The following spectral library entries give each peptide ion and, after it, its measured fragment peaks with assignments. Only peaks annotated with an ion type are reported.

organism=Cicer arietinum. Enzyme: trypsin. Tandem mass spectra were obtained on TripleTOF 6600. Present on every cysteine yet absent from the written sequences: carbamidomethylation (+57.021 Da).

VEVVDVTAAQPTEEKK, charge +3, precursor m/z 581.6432
m/z 129.100 (21) (y1-H2O)
m/z 143.080 (8) (int(AA))
m/z 147.115 (12) (y1)
m/z 201.122 (80) (a2)
m/z 215.102 (8) (int(VD))
m/z 229.119 (79) (b2)
m/z 328.182 (29) (b3)
m/z 421.716 (8) (y7-NH3++)
m/z 457.190 (8) (int(PTEE))
m/z 551.785 (12) (y10++)
m/z 658.834 (29) (y12++)
m/z 713.378 (25) (y6-H2O)
m/z 724.380 (17) (b7-H2O)
m/z 731.391 (100) (y6)
m/z 813.419 (8) (y15-H2O++)
m/z 813.899 (8) (y15-NH3++)
m/z 822.422 (17) (y15++)
m/z 842.431 (17) (y7-NH3)
m/z 859.445 (21) (y7)
m/z 930.501 (22) (y8)
m/z 1001.520 (17) (y9)
m/z 1102.571 (42) (y10)
m/z 1183.638 (3) (y11-H2O)
m/z 1316.660 (42) (y12)
m/z 1415.736 (4) (y13)
m/z 1514.807 (75) (y14)
Reliability: confident

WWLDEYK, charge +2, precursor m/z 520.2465
m/z 129.104 (14) (y1-H2O)
m/z 159.092 (74) (imm(W))
m/z 310.177 (46) (y2)
m/z 373.168 (28) (b2)
m/z 511.734 (14) (prec-NH3++)
m/z 536.228 (14) (y4-H2O)
m/z 554.241 (28) (y4)
m/z 667.328 (95) (y5)
m/z 853.412 (100) (y6)
Reliability: probable

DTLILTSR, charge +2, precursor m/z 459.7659
m/z 175.119 (9) (y1)
m/z 189.087 (19) (a2)
m/z 199.069 (11) (b2-H2O)
m/z 199.182 (10) (int(LI-CO))
m/z 217.082 (22) (b2)
m/z 227.175 (9) (int(LI))
m/z 245.122 (6) (y2-NH3)
m/z 262.148 (7) (y2)
m/z 302.174 (6) (a3)
m/z 312.157 (52) (b3-H2O)
m/z 330.162 (21) (b3)
m/z 363.201 (41) (y3)
m/z 443.254 (13) (b4)
m/z 476.285 (100) (y4)
m/z 538.323 (11) (b5-H2O)
m/z 589.368 (98) (y5)
m/z 702.450 (67) (y6)
Reliability: confident

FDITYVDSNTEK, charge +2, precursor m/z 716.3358
m/z 120.080 (45) (imm(F))
m/z 130.087 (19) (y1-NH3)
m/z 136.073 (11) (imm(Y))
m/z 216.101 (8) (int(NT))
m/z 235.106 (19) (a2)
m/z 263.104 (54) (b2)
m/z 312.156 (15) (int(DIT-H2O))
m/z 330.165 (11) (int(DIT))
m/z 364.189 (11) (int(TYV))
m/z 416.177 (8) (int(VDSN))
m/z 459.222 (11) (b4-H2O)
m/z 477.240 (13) (b4)
m/z 578.284 (27) (y5)
m/z 693.299 (27) (y6)
m/z 792.372 (65) (y7)
m/z 955.428 (69) (y8)
m/z 1038.466 (8) (y9-H2O)
m/z 1055.488 (4) (b9)
m/z 1056.489 (100) (y9)
m/z 1284.597 (11) (y11)
Reliability: confident